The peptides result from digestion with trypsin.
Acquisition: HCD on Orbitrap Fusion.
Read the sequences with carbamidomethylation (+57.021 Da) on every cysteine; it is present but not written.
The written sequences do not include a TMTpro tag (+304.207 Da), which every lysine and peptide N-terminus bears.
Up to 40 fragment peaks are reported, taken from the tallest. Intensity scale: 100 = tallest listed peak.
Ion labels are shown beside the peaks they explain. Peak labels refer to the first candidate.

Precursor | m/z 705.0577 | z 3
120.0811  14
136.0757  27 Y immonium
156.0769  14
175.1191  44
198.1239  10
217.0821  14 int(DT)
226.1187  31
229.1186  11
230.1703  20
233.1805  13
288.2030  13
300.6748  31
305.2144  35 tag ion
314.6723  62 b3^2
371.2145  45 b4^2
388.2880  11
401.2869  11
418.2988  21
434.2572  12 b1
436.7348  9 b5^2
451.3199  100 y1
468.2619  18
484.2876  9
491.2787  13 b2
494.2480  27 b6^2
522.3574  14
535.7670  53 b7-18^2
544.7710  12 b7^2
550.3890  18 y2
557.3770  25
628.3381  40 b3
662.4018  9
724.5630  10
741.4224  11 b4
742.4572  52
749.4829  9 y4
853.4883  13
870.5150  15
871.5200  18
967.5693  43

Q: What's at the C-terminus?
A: Lysine (K).

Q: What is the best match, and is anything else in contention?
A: EGHLMDTLYAQVK [99%]

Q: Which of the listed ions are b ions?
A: b1, b2, b3, b4, b5, b6 and b7.

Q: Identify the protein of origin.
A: Partitioning defective 3 homolog (Pard3, Q9Z340), residues 1119 to 1131.